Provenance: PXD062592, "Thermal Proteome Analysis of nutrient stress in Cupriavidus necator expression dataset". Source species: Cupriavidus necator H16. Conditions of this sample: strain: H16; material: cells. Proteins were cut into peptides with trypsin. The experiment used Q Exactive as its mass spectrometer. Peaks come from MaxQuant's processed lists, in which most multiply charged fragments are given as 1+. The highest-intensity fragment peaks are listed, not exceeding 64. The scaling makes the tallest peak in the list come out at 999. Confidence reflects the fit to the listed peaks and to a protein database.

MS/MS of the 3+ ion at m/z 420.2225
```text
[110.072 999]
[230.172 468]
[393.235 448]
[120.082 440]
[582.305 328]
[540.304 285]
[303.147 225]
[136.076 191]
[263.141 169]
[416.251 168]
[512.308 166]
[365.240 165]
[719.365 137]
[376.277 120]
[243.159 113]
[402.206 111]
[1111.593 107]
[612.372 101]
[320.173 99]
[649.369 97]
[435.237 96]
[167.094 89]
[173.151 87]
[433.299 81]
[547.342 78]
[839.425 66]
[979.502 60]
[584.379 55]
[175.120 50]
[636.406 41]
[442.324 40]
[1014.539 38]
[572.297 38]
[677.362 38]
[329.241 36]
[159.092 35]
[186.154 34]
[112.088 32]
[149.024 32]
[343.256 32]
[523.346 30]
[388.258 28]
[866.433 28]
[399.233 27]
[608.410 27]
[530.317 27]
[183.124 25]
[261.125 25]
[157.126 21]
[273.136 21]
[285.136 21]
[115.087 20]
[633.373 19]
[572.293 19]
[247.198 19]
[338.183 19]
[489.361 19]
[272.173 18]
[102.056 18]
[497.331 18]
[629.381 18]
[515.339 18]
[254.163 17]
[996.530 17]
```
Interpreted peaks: {"immonium H": 110.072, "immonium R-NH3": 112.088, "immonium F": 120.082, "immonium Y": 136.076, "tag ion": 230.172, "internal RP": 254.163, "y2": 263.141, "internal FH": 285.136, "internal YR": 320.173, "a1": 365.240, "b1": 393.235, "a2": 512.308, "b2": 540.304, "y4": 582.305, "a3": 649.369, "b3": 677.362, "y5": 719.365, "y6": 866.433, "b5-NH3": 979.502, "b5": 996.530}
Putative peptide: [TMT6plex]-YFHYRPF
Posterior probability: 0.85
Molecular formula: C61[13C]4H84N13[15N]O12 | Mass error: -3.3 ppm | Explained intensity: 65% | Protein: Acetolactate synthase large subunit (H16_A2231, Q0K9J3) | Taxon: Cupriavidus necator | Order not fixed by the main ion series: Y4-R5, P6-F7